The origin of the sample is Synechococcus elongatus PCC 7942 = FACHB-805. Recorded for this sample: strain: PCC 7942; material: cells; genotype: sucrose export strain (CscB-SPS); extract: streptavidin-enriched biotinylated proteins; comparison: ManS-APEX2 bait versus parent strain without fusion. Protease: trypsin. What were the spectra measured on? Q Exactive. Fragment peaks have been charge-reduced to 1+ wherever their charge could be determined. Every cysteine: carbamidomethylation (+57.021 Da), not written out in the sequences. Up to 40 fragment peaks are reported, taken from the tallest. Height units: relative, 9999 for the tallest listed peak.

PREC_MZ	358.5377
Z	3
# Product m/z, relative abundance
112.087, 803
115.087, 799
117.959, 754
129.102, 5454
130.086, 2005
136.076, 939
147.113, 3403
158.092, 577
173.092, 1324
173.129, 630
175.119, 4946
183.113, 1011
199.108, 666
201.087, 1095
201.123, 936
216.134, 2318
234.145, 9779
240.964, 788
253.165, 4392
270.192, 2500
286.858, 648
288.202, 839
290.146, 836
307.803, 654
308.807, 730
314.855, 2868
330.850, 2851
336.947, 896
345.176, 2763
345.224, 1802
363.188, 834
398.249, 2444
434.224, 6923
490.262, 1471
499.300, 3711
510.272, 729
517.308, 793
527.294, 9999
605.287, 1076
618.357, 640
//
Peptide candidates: {"LRQEIAESK": "secure"}
Elemental formula: C45H80N14O16
Cleavages seen: 7 of 8
Residues whose order the peaks leave open: L1-R2
Peaks accounted for: 112.087 (imm(R-17)); 129.102 (y(1)-18); 130.086 (y(1)-17); 147.113 (y(1)); 173.092 (y(3)-18(2+)); 201.087 (int AE); 216.134 (y(2)-18); 234.145 (y(2)); 253.165 (b(2)-17); 270.192 (b(2)); 345.176 (y(3)-18); 363.188 (y(3)); 398.249 (b(3)); 434.224 (y(4)); 499.300 (a(4)); 510.272 (b(4)-17); 527.294 (b(4))